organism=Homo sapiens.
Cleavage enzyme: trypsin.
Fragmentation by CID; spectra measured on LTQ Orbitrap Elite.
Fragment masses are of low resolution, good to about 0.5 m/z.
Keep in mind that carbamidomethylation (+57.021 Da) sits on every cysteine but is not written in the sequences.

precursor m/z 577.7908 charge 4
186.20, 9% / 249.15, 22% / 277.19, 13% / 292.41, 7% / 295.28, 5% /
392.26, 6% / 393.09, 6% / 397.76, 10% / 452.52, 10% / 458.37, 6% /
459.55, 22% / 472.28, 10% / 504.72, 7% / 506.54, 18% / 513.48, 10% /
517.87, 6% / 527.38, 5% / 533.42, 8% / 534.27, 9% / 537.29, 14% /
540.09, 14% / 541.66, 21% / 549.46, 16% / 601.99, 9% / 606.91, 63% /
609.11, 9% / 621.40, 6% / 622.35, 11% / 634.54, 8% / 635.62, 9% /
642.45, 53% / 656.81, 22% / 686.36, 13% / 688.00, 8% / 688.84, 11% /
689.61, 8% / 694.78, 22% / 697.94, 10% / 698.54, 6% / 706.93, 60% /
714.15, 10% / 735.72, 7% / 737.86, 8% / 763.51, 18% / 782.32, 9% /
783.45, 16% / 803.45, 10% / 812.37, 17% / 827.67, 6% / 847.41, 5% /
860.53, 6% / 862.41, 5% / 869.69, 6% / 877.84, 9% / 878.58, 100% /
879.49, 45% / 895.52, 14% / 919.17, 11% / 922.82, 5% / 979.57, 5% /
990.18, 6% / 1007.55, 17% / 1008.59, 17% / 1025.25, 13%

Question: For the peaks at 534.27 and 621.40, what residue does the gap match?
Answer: Observed 87.13, residue mass 87.03, matched to serine (S).

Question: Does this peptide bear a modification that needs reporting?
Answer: The answer is no.

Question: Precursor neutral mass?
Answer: Using (m/z − 1.00728) × 4, the mass is 2307.134 Da.

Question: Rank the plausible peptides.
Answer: LNIMVDPLEATVSCSGSHHIK
How sure: near certain, 99%
Other possibilities: none

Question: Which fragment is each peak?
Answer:
534.27,y4
621.40,y5
606.91,y11++
642.45,y12++
706.93,y13++
812.37,y15++
869.69,y16++
919.17,y17++
656.81,y18+++
472.28,b4
686.36,b6
783.45,b7
1025.25,b19++
697.94,y13-H2O++
860.53,y16-H2O++
878.58,b8-H2O
1007.55,b9-H2O
763.51,y14++ or b14-H2O++
879.49,b8-H2O M+1

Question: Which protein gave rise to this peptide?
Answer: Adhesion G protein-coupled receptor F5 (ADGRF5, Q8IZF2), residues 569 to 589.